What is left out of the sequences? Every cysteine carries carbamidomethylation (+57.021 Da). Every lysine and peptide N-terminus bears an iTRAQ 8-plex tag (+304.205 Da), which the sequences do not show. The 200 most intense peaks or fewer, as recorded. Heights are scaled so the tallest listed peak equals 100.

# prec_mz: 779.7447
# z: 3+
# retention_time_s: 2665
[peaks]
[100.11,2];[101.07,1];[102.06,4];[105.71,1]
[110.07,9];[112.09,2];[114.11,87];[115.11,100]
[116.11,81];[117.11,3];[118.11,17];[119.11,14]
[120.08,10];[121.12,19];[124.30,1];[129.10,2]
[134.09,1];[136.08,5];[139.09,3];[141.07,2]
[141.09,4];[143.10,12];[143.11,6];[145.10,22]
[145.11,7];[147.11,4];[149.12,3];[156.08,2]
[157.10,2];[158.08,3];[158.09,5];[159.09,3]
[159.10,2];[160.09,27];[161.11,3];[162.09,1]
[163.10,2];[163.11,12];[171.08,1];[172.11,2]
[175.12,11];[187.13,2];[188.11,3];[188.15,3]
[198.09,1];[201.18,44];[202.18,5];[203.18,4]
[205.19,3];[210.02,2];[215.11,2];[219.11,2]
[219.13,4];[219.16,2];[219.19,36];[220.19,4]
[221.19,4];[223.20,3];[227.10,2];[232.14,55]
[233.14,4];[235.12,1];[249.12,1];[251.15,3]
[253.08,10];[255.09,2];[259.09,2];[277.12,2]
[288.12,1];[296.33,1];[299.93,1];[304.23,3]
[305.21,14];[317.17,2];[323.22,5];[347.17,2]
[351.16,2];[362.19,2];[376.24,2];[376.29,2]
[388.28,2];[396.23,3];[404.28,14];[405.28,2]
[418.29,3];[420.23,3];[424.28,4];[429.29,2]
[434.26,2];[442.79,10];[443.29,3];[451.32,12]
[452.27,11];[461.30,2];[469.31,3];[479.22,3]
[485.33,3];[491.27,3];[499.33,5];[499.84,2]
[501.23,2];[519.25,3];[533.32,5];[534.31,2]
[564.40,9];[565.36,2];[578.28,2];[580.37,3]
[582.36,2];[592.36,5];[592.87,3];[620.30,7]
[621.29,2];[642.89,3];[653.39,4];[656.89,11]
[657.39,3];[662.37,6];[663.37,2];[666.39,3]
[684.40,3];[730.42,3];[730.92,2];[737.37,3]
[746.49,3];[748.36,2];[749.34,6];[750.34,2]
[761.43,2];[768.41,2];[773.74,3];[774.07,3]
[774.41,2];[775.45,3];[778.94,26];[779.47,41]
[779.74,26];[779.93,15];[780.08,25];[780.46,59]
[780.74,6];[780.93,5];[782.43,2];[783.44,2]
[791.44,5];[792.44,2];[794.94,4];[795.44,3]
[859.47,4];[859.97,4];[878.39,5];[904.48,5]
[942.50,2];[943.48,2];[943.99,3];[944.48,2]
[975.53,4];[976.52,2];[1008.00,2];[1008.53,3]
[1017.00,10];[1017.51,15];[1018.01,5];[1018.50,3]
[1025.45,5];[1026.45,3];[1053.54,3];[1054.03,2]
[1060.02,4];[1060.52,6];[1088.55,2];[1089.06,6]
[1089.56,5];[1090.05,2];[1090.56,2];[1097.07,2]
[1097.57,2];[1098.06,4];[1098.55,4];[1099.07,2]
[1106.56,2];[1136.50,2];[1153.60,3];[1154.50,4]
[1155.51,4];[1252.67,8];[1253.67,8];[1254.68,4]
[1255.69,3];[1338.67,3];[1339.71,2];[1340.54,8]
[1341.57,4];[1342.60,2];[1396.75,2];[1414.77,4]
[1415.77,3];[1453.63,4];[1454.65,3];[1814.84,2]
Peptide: FKLGEEFEETTADGR
Estimated probability: 99%
Modified residues: only the fixed ones
Monoisotopic mass: 2336.2110 Da
Backbone bonds with an ion: 12 of 14
Protein match: Fatty-acid binding protein (C7M84_012927, E2IH93)
Residues: 64-78
Organism: Penaeus vannamei
Observed mass: 2336.212 Da
Residues the ladder does not order: G4-E5, T11-A12
Annotation:
imm. E	102.06
imm. R-NH3	112.09
reporter ion	114.11
reporter ion	115.11
reporter ion	116.11
reporter ion	117.11
reporter ion	118.11
reporter ion	119.11
reporter ion	121.12
y1-NH3	158.09
y1	175.12
y2-NH3	215.11
y2	232.14
y2 isotope	233.14
internal TAD	288.12
whole tag	305.21
y3	347.17
a1	424.28
b2++	442.79
b2++ isotope	443.29
b1	452.27
b3++	499.33
b3++ isotope	499.84
y5	519.25
b5++	592.36
b5++ isotope	592.87
y6	620.30
b6++	656.89
b6++ isotope	657.39
b7++	730.42
b7++ isotope	730.92
y7	749.34
y7 isotope	750.34
p-H2O+++	773.74
p-H2O+++ isotope	774.07
p-H2O+++ 2nd isotope	774.41
p+++	779.74
p+++ isotope	780.08
b8++	794.94
b8++ isotope	795.44
b9++	859.47
b9++ isotope	859.97
y8	878.39
y14++	943.48
y14++ isotope	943.99
y9	1025.45
y9 isotope	1026.45
b13++	1053.54
y10-H2O	1136.50
y10	1154.50
y10 isotope	1155.51
y12	1340.54
y13	1453.63
y13 isotope	1454.65

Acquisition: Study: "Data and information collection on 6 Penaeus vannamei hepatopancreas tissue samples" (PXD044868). Organism of origin: Penaeus vannamei. Sample details: material: hepatopancreas; treatment: white spot syndrome virus infection; time: 12 h post infection. Digested with trypsin. The spectra were recorded on Q Exactive HF.